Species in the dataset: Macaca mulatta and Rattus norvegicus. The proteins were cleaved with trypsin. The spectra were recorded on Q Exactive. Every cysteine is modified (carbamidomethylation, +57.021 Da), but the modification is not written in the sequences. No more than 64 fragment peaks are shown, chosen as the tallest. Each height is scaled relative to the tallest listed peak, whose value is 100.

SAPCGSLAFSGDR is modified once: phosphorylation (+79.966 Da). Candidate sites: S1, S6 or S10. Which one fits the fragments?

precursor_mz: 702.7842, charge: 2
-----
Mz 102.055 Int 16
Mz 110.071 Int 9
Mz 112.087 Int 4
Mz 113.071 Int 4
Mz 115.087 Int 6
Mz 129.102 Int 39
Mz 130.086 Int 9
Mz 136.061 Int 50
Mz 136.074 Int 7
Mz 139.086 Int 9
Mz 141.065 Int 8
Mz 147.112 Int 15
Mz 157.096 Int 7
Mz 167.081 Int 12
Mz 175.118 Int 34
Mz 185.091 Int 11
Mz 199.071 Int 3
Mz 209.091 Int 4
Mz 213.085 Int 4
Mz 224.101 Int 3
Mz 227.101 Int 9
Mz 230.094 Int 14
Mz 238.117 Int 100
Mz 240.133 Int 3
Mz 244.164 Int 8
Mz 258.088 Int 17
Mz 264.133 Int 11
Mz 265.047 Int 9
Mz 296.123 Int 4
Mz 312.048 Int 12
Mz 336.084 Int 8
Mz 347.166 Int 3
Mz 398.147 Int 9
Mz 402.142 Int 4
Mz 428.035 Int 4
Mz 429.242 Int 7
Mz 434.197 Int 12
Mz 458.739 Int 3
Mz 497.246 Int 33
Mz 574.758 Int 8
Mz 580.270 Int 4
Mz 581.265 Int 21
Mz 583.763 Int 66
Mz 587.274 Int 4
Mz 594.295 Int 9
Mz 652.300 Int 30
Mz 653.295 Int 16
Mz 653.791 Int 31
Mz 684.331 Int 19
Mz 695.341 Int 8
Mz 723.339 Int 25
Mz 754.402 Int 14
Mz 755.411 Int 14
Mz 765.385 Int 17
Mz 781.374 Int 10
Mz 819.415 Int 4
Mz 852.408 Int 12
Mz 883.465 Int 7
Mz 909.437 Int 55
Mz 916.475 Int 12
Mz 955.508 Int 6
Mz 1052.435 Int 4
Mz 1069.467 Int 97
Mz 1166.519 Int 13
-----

The modification sits at S1, so the peptide is S[Phospho]APCGSLAFSGDR. Compatible with y11^2+ at 583.763, y9 at 909.437 and y10 at 1069.467: S1. Not compatible: S6. Putting the modification on S1 matches y11^2+ at 583.763, y9 at 909.437 and y10 at 1069.467; putting it on S10 does not.

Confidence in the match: 0.99
Peak annotations: 112.09 imm(R-NH3); 141.07 b2-H3PO4; 175.12 y1; 230.09 internal-PC-CO; 238.12 b3-H3PO4; 258.09 internal-PC; 347.17 y3; 398.15 b4-H3PO4; 402.14 internal-PCGS; 434.20 y4; 574.76 y11-H2O^2+; 581.27 y5; 583.76 y11^2+; 652.30 y6; 653.79 precursor-H3PO4^2+; 765.39 y7; 852.41 y8; 909.44 y9; 1052.44 y10-NH3; 1069.47 y10; 1166.52 y11